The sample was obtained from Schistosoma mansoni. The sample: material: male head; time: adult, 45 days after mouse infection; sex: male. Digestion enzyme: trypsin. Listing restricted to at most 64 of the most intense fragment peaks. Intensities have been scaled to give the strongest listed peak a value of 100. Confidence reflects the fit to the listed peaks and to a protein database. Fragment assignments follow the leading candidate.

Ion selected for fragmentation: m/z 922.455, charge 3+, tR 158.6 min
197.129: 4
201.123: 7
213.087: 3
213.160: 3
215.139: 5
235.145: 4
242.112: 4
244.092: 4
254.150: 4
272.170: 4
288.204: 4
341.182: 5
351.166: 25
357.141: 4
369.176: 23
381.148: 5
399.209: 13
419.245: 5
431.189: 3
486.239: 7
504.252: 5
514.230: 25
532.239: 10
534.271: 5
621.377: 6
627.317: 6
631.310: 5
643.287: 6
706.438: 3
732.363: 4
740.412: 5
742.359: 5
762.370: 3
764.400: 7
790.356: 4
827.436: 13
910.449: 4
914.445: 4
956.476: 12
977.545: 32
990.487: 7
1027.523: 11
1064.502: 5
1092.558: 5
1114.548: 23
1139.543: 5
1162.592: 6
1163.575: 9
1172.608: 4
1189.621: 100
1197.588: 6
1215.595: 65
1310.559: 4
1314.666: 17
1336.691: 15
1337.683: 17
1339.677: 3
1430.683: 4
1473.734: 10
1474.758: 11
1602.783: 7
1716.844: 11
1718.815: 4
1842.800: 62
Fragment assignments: [(288.204, "y2 +LR"), (621.377, "y5 +VYA"), (977.545, "y9"), (1092.558, "y10 +D"), (1189.621, "y11 +P"), (1336.691, "y12 +F"), (1473.734, "y13 +H"), (1602.783, "y14 +E"), (1716.844, "y15 +N"), (1163.575, "b11"), (1172.608, "y11-NH3"), (244.092, "int DGA"), (1337.683, "y12 13C")]
Proposed peptide: ALEDSATVYVNEHFPDGAVEVYALR (90%)
Bonds covered: 9 of 24; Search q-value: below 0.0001; Protein's organism: Schistosoma mansoni; Neutral mass: 2764.343 Da